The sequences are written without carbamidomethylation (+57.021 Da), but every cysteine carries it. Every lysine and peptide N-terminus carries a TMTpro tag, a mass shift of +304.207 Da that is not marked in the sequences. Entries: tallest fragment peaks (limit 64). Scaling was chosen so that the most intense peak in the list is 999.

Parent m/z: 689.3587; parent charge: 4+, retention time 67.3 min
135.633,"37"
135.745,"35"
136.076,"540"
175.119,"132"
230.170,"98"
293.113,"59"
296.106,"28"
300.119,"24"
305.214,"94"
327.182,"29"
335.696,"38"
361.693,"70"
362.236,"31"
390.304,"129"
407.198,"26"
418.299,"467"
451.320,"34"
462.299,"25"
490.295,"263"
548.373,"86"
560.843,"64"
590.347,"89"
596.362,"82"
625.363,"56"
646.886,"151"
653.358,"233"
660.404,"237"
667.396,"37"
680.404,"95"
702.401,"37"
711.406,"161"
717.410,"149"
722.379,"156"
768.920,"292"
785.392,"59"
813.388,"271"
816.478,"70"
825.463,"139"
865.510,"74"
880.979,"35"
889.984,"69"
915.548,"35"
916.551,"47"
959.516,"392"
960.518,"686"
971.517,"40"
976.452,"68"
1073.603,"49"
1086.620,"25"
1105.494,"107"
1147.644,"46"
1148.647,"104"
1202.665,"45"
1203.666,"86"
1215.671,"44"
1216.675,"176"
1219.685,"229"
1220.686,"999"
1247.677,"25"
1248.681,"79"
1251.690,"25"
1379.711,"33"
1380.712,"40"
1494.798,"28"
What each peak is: 451.320 (y1), 548.373 (y2), 865.510 (y5), 560.843 (y7++), 596.362 (y8++), 646.886 (y9++), 711.406 (y10++), 768.920 (y11++), 825.463 (y12++), 889.984 (y13++), 971.517 (y14++), 362.236 (b1), 490.295 (b2), 653.358 (b3), 813.388 (b4), 976.452 (b5), 1105.494 (b6), 702.401 (y10-H2O++), 880.979 (y13-H2O++), 462.299 (a2), 625.363 (a3), 785.392 (a4), 136.076 (Imm-Y), 305.214 (tag ion)
Call: GQYCYELDETAVRPGYPK - very high, 99%
Modified residues: only the fixed ones
Elemental formula: C111[13C]14H190N26[15N]4O37S
Error: +2.8 ppm
Intensity explained: 37%
Backbone bonds with an ion: 14 of 17
Protein: Vitronectin (Vtn, P29788)
Location: 176-193
Observed mass: 2753.406 Da
Order not shown by the fragments: V12-R13, P14-Y16
Likely also present: LPSDVVTSVR/2 at m/z 688.91, with 175.119 (y1), 660.404 (y6), 717.410 (b4), 816.478 (b5), 915.548 (b6), 959.516 (y9)

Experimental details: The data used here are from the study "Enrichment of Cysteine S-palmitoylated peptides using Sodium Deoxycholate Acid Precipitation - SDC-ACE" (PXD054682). The study's record names Acyrthosiphon pisum and Mus musculus. Carbonate membrane enrichment, NEM blocking of free cysteines, Lys-C/trypsin digestion, TMTpro labelling, SDC acid precipitation, DTT de-palmitoylation and iodoacetamide alkylation, high-pH RP fractionation into 20 fractions; nanoLC C18, Orbitrap Exploris 480, HCD. Recorded for this sample: material: tissue membrane protein fraction (pooled TMT mix of six tissues); tmt channels: kidney, heart, brain, liver, brown adipose tissue, white adipose tissue (2 replicates each), tissue mixture; extract: SDC-ACE enriched de-palmitoylated peptides; method: TMTpro labelling, high pH RP fractionation, Orbitrap Exploris 480, HCD; fraction: high pH fraction 04. The proteins had been digested by trypsin. Fragmentation by HCD.